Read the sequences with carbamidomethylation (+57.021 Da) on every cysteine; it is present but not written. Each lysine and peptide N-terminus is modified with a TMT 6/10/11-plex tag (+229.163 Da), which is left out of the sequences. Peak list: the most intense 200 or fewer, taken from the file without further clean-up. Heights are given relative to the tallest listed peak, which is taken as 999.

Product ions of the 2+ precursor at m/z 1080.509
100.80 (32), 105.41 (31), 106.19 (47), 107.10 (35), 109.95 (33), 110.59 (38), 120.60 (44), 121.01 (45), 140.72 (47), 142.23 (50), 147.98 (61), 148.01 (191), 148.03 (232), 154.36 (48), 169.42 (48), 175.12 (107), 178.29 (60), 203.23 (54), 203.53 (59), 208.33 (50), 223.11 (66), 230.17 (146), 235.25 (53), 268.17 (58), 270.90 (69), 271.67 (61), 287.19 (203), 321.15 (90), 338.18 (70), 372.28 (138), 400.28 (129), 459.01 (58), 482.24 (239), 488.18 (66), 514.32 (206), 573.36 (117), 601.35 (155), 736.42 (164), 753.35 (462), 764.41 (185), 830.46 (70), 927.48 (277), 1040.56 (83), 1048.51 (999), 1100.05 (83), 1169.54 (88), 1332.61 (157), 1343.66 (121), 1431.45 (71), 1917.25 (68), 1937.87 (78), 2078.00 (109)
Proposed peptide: GINSYYLTSDGSTM[+15.9949]SYR [high]
Mods: oxidation on M14 | Formula: C90[13C]4H143N22[15N]O33S | Calculated monoisotopic mass: 2159.0044 Da | Explained intensity: 62% | Cleavages seen: 10 of 16 | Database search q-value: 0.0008 | Order taken from the database: T8-D10, G11-S15
Labelled peaks: 175.12 y1, 230.17 whole tag, 287.19 b1, 321.15 y2-NH3, 338.18 y2, 372.28 a2, 400.28 b2, 514.32 b3, 573.36 a4, 601.35 b4, 736.42 a5, 753.35 y7-CH4SO, 764.41 b5, 927.48 b6, 1040.56 b7, 1048.51 prec-CH4SO^2+, 1169.54 y11-CH4SO, 1332.61 y12-CH4SO, 1343.66 b10

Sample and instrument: Enzyme used for proteolysis: trypsin. Measured on Orbitrap Fusion Lumos.